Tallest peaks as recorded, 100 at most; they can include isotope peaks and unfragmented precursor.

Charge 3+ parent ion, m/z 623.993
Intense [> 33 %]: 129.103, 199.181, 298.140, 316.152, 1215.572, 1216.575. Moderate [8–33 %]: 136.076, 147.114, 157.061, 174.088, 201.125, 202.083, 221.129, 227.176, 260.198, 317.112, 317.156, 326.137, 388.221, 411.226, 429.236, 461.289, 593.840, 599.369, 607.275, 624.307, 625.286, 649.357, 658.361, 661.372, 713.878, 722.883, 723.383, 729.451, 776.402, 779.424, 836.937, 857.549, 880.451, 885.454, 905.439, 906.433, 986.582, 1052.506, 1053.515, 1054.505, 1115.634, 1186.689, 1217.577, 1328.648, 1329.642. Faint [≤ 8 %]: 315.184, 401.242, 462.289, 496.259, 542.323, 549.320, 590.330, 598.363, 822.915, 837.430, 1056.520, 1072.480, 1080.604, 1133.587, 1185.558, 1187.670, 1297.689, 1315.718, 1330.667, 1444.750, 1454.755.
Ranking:
1) LIDSLIYFEDAEWKK, probability 99%
Modifications: none
Calculated monoisotopic mass: 1868.9560 Da
Share of listed intensity explained: 56%
Backbone bonds with an ion: 11 of 14
Source protein: glutamate--tRNA ligase (PF3D7_1349200, Q8IDK7)
Location: 241-255
Organism: Plasmodium falciparum
Precursor neutral mass: 1868.957 Da
Residues the ladder does not order: D3-S4, W13-K14
Peak assignments: y1 +K at 147.114 | y3 +WK at 461.289 | y4 +E at 590.330 | y5 +A at 661.372 | y6 +D at 776.402 | y7 +E at 905.439 | y8 +F at 1052.506 | y9 +Y at 1215.572 | y10 +I at 1328.648 | b2 +LI at 227.176 | b4 +DS at 429.236 | b5 +L at 542.323 | y1-H2O at 129.103 | b4-H2O at 411.226 | a2 at 199.181 | a4 at 401.242 | IDS-H2O internal at 298.140 | IDS internal at 316.152 | imm. Y at 136.076 | IDS internal isotope at 317.156 | y3 isotope at 462.289 | y8 isotope at 1053.515 | y9 isotope at 1216.575 | y9 2nd isotope at 1217.577 | y10 isotope at 1329.642

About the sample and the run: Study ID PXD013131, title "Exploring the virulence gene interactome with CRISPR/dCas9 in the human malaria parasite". Sample: Plasmodium falciparum 3D7. Formaldehyde cross-linked ring-stage parasites, nuclear chromatin sonicated, anti-HA immunoprecipitation of dCas9-3HA, on-bead trypsin/LysC digestion, C18 StageTip desalting; nanoLC-MS/MS data-dependent label-free on Q Exactive HF-X. The sample: strain: 3D7. The digest was prepared with trypsin. Fragment spectra were generated by HCD and measured on Q Exactive HF-X.